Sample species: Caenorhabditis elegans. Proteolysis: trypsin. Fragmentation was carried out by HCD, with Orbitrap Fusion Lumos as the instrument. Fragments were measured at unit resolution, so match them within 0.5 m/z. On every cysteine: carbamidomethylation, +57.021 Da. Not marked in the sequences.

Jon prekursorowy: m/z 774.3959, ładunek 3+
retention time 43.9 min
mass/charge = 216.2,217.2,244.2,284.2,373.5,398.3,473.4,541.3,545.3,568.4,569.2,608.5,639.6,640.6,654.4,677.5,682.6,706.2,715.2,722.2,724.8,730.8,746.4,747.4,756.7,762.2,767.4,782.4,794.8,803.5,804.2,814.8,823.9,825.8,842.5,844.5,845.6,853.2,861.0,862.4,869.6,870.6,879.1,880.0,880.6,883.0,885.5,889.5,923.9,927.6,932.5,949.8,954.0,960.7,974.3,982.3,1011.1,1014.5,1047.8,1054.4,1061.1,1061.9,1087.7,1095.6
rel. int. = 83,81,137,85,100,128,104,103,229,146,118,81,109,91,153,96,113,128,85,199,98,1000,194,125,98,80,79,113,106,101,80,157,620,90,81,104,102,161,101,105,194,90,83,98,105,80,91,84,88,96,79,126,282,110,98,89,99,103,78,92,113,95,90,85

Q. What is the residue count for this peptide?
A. Length: 20 residues.

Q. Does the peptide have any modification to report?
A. No, nothing to report.

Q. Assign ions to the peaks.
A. 746.4 (y7), 974.3 (y9 +NN), 608.5 (y11++ +KL), 730.8 (y13++ +PF), 823.9 (y14++ +W), 880.0 (y15++ +L), 1061.1 (y18++ +TNF), 862.4 (b7), 284.2 (b3-H2O), 545.3 (b5-H2O), 1087.7 (y10 or y19-H2O++)

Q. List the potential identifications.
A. EATNFLWPFKLNNPTGGWTK
Confidence in the match: 99%

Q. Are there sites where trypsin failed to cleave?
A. n = 1; after K10.